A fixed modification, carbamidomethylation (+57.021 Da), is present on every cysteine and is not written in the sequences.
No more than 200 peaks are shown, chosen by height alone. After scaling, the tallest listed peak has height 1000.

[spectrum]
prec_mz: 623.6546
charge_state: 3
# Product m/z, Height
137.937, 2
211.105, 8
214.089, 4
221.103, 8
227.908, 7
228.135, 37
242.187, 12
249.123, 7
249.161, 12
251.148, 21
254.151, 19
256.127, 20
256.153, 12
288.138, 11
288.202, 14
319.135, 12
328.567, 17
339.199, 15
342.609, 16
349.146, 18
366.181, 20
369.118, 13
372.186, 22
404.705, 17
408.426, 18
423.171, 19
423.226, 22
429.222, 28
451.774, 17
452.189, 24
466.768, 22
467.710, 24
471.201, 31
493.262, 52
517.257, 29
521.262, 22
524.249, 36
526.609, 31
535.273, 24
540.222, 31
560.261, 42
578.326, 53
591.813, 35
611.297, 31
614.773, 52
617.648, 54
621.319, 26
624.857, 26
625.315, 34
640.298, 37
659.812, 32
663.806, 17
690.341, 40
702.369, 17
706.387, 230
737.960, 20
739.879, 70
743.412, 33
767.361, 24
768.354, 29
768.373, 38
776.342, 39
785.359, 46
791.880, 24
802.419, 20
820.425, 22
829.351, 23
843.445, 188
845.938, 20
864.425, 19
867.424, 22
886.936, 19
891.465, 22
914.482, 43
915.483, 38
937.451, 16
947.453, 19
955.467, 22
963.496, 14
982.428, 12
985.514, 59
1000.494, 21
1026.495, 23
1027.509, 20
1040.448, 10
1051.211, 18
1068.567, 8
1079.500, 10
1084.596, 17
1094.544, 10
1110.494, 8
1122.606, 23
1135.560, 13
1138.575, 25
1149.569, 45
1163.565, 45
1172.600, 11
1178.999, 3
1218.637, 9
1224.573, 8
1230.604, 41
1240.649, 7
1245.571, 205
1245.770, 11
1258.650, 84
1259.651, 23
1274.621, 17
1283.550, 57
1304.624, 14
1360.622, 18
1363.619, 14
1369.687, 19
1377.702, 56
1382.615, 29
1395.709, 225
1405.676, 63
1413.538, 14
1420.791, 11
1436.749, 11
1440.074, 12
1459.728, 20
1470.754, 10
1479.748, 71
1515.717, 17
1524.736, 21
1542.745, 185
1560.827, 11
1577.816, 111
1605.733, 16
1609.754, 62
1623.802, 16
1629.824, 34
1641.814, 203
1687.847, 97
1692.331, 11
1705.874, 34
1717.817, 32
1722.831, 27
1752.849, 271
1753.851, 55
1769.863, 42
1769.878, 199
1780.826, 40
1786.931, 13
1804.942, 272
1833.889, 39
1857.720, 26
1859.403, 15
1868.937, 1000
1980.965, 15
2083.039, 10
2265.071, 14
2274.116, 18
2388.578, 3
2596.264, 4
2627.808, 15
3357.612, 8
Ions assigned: b_2-NH3 (211.105), b_2 (228.135), y_2-H2O (242.187), internal VM[Oxidation]HS (471.201), y_9²⁺ (493.262), y_5 (578.326), b_5 (611.297), prec-H2O³⁺ (617.648), y_12-NH3²⁺ (621.319), y_6 (706.387), b_14-NH3²⁺ (768.354), b_7 (785.359), b_8-CH4SO (820.425), y_7 (843.445), b_9-CH4SO (891.465), y_8 (914.482), y_8 M+1 (915.483), b_9-H2O (937.451), b_9 (955.467), y_9 (985.514), b_10 (1026.495), y_10 (1084.596), a_11 (1135.560), b_11 (1163.565), y_12-H2O (1240.649), y_12 (1258.650), y_12 M+1 (1259.651), y_13-H2O (1377.702), y_13 (1395.709), b_13 (1405.676), y_14-H2O (1524.736), y_14 (1542.745), y_15-CH4SO (1577.816), b_15 (1609.754), y_15-H2O (1623.802), y_15 (1641.814), y_16-CH4SO (1705.874), b_16 (1722.831), y_16-NH3 (1752.849), y_16-NH3 M+1 (1753.851), y_16 (1769.878), prec (1868.937)
Suggested sequence: VQVM[Oxidation]HSSVAAHQNFGLK 0.99
Molecular formula: C81H129N25O24S
Precursor mass error: +3.0 ppm
Explained intensity: 56%
Backbone bonds with an ion: 14 of 16
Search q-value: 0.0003
Protein match: E3 ubiquitin-protein ligase UBR2 (Ubr2, Q6WKZ8)
Position in protein: 300-316
Precursor neutral mass: 1867.942 Da
Residues whose order the peaks leave open: F14-G15

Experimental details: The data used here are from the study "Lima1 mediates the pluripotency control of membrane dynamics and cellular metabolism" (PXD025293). In terms of species, the sample is from Mus musculus. Digestion enzyme: trypsin. Measured on timsTOF Pro. Fragment peaks have been charge-reduced to 1+ wherever their charge could be determined.